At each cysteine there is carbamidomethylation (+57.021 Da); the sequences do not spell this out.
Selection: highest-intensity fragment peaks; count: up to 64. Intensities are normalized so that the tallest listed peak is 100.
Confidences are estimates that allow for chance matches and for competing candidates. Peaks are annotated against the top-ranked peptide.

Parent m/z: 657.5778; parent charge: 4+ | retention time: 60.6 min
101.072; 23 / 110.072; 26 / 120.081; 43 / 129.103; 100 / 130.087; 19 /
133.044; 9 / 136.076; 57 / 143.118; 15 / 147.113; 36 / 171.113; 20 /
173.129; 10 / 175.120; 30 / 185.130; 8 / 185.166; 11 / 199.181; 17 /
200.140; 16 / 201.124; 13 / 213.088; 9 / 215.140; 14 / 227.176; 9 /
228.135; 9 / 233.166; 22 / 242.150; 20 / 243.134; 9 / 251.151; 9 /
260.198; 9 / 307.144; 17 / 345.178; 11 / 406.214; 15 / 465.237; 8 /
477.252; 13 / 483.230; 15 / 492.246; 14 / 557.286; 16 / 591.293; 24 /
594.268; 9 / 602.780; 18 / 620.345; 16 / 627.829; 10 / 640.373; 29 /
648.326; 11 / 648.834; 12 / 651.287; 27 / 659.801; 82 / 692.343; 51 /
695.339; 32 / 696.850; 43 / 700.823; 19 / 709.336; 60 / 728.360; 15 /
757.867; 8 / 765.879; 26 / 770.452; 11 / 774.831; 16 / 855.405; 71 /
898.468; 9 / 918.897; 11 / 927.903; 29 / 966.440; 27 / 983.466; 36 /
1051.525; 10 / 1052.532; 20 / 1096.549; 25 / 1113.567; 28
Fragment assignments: 129.103 [y1-H2O], 659.801 [b11++], 855.405 [y7], 709.336 [b12++], 136.076 [immonium Y], 692.343 [y6], 120.081 [immonium F], 983.466 [y8], 147.113 [y1], 651.287 [b11-NH3++], 966.440 [y8-NH3], 765.879 [b13++], 1096.549 [y9], 591.293 [y5], 101.072 [immonium Q], 242.150 [int IQ], 700.823 [b12-NH3++], 130.087 [y1-NH3], 602.780 [b10++], 199.181 [int LI-CO], 620.345 [b5], 483.230 [y8-H2O++], 406.214 [y3], 492.246 [b4], 477.252 [y4], 345.178 [b3], 133.044 [immonium C(cam)], 594.268 [b10-NH3++], 227.176 [int LI]
Match: KTDFKPEDENNVLIQYTNACVK selected as M+1
P(correct): 0.90
Mods: only the fixed ones; Elemental formula: C114H180N30O39S; Theoretical neutral mass: 2625.2745 Da; Matched intensity: 61%; Bonds covered: 14 of 21; Protein match: Exocyst complex component 5 (EXOC5, O00471); Species: Homo sapiens; Order not shown by the fragments: K1-D3, P6-N10, C20-V21

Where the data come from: Sample origin: Homo sapiens. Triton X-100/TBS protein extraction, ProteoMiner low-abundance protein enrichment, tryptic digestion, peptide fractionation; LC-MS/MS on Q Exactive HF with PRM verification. Conditions of this sample: material: bladder tissue; method: LC-MS/MS, Q Exactive HF. Protease used: trypsin. Fragmentation: HCD.